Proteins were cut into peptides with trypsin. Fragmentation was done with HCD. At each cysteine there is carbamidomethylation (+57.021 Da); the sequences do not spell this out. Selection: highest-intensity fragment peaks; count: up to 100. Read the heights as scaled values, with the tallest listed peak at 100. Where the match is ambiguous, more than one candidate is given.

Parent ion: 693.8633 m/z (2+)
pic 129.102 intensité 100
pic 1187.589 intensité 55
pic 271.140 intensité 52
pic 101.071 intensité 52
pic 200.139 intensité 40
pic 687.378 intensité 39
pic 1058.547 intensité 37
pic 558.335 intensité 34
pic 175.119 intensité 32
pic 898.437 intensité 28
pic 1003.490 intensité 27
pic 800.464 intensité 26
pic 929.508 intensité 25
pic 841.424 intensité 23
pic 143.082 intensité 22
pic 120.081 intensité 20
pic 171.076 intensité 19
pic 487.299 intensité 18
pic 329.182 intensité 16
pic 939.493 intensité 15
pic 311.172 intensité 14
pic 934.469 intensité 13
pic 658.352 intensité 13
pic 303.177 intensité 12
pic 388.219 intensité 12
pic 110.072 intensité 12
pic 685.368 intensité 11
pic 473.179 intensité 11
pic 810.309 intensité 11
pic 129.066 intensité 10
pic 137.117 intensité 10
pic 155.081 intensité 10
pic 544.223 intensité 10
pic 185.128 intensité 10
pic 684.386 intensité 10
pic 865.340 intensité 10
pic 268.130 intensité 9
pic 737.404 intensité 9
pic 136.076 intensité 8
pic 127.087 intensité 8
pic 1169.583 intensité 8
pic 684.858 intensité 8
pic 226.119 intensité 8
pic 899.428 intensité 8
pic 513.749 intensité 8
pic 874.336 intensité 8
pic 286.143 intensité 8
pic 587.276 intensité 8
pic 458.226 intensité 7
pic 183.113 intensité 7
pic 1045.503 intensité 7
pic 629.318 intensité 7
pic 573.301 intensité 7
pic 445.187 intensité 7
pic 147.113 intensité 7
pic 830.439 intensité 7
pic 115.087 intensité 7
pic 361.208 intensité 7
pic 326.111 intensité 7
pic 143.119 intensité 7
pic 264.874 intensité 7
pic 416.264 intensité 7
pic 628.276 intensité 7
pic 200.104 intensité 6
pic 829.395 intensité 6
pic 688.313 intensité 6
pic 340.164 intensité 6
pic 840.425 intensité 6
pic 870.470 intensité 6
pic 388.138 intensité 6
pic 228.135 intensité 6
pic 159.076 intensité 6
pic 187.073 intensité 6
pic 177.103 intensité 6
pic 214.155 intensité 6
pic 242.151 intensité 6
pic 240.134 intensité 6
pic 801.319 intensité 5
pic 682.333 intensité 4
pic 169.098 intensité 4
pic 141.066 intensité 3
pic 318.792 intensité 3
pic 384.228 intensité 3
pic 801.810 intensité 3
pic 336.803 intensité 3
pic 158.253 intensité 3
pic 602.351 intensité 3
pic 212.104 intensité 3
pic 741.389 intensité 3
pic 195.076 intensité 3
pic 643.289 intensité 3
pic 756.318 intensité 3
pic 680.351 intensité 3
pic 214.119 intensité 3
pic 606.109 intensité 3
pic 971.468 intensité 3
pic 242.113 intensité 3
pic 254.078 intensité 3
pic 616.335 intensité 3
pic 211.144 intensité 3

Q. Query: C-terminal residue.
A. R, that is, arginine.

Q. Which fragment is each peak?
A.
y1 +R: 175.119
y2 +Q: 303.177
y3 +L: 416.264
y4 +A: 487.299
y5 +A: 558.335
y6 +E: 687.378
y7 +L: 800.464
y8 +E: 929.508
y9 +E: 1058.547
y10 +Q[Deamidated]: 1187.589
y11^2 +K: 658.352
b2 +AK: 200.139
b3 +Q[Deamidated]: 329.182
b4 +E: 458.226
b7 +ELE: 829.395
b9 +AA: 971.468
y10-H2O: 1169.583
b2-NH3: 183.113
b3-H2O: 311.172
b6-H2O: 682.333
p-H2O^2: 684.858
Q[Deamidated]EE internal: 388.138
immonium Q: 101.071

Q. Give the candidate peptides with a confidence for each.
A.
- AKQ[Deamidated]EELEAALQR (99%)

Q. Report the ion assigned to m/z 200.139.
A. The signal at m/z 200.139 corresponds to b2, namely the first 2 residues (AK), charge 1+.

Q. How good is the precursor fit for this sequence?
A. -2.2 ppm, based on a calculated m/z of 693.8648.